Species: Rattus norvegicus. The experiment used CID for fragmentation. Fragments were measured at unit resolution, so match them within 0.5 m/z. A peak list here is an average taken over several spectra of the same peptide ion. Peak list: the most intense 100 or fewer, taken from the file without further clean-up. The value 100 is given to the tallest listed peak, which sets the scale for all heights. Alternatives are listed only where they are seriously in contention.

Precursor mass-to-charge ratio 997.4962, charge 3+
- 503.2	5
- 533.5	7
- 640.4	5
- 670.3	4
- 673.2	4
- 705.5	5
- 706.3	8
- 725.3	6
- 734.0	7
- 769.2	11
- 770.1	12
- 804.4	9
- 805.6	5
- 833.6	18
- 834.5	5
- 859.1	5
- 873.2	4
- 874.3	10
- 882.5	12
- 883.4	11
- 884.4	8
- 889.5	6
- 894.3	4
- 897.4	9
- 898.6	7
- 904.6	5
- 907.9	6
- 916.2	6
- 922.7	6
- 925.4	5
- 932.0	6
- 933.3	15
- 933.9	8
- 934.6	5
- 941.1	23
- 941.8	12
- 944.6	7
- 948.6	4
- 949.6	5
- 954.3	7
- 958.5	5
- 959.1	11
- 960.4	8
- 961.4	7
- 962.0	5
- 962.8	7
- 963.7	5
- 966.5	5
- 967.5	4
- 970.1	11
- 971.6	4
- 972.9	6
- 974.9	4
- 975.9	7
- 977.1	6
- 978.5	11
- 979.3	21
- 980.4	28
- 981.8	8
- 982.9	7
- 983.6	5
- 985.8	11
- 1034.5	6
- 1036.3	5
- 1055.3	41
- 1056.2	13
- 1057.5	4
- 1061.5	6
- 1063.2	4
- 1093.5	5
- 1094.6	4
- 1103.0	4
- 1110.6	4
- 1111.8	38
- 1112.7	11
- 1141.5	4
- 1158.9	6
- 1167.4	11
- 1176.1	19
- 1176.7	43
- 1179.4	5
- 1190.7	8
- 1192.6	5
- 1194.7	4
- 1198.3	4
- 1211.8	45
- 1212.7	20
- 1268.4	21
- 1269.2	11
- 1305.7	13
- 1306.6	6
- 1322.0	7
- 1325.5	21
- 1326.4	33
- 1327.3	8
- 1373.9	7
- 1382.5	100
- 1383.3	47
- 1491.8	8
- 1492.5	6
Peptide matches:
- VQLDLAEIDLSQGAAQWYDLIDDRDK, probability 0.99
Elemental formula: C131H204N34O46
Intensity explained: 38%
Backbone bonds with an ion: 9 of 25
Source protein: Extended synaptotagmin-1 (Esyt1, Q9Z1X1)
Residues: 1060-1085
Species: Rattus norvegicus
Order taken from the database: V1-D4, D9-L10, G13-D19, L20-K26
Fragment ions:
874.3: y7
833.6: y14 2+
897.4: y15 2+
941.1: y16 2+
1055.3: y18 2+
1111.8: y19 2+
1176.1: y20 2+
1211.8: y21 2+
1268.4: y22 2+
769.2: b7
882.5: b8
979.3: b9-H2O
980.4: b9-NH3
1325.5: b12 or y23 2+
1382.5: b13 or y24 2+